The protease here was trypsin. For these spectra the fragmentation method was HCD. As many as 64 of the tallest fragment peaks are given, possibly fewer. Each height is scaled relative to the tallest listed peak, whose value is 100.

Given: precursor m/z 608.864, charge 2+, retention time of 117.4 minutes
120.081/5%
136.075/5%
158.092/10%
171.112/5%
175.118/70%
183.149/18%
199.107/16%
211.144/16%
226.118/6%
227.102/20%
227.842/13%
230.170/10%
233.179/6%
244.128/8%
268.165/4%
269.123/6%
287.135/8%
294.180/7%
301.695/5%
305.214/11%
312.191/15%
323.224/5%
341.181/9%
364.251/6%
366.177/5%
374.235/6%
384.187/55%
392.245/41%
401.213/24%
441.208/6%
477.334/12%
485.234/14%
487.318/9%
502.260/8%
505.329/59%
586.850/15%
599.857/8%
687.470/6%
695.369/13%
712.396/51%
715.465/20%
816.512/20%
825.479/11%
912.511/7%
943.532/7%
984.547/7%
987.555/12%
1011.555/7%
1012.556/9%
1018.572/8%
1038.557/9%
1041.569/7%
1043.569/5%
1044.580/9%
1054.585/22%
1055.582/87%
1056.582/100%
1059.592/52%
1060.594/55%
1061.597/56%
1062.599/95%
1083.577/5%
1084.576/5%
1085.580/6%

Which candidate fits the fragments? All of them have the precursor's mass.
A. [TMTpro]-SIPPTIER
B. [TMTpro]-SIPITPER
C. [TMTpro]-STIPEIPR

B - [TMTpro]-SIPITPER. The number of matched b and y ions is 5 for A, 9 for B and 3 for C.

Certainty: almost certain
Labelled peaks:
mz,ion
175.118,y1+
401.213,y3+
502.260,y4+
712.396,y6+
825.479,y7+
392.245,b1+
505.329,b2+
715.465,b4+
816.512,b5+
158.092,y1-NH3+
287.135,y2-NH3+
384.187,y3-NH3+
485.234,y4-NH3+
695.369,y6-NH3+
487.318,b2-H2O+
364.251,a1+
477.334,a2+
687.470,a4+
599.857,precursor-H2O++
294.180,int PIT-H2O
312.191,int PIT
305.214,intact tag